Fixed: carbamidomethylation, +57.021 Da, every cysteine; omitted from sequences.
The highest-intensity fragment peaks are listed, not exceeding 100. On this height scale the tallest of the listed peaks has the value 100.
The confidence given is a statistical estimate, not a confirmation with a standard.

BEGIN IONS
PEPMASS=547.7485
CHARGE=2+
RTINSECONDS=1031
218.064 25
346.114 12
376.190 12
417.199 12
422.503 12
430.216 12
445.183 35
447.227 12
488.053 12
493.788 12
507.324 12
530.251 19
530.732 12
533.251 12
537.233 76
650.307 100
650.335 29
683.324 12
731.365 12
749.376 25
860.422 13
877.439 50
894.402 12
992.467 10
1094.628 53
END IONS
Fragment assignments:
650.31,y5
537.23,y4
877.44,y7
445.18,b4
749.38,y6
860.42,y7-NH3
346.11,b3
Candidates, best first:
#1 GCQVIMACR | near certain
Mods: only the fixed ones
Formula: C42H75N15O13S3
Monoisotopic mass: 1093.4831 Da
Mass error: -0.6 ppm
Explained intensity: 52%
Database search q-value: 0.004
Source protein: Oxidoreductase, short chain dehydrogenase/reductase family protein (X801_05569, A0A1S8WW40)

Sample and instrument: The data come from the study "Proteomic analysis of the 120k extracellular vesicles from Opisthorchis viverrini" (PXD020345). Species sampled: Opisthorchis viverrini. The study characterises the proteome of purified 120k extracellular vesicles secreted by adult Opisthorchis viverrini liver flukes. The vesicles were split by sequential extraction into surface peptides released by trypsin shaving, intravesicular cargo proteins and membrane proteins. Cargo and membrane proteins were each run on a gel and cut into five slices. Vesicles from adult fluke culture medium purified by ultracentrifugation and an iodixanol gradient; trypsin shaving, sonication cargo release, Triton/SDS membrane solubilisation; in-gel digestion (5 slices); Eksigent nanoLC C18, TripleTOF 6600, positive mode, information-dependent acquisition. Sample details: material: 120k extracellular vesicles from adult worm excretory/secretory products; medium: RPMI 1640 with 1% glucose; fraction: gel slice 3. Protease for the digest: trypsin. The instrument used was TripleTOF 6600.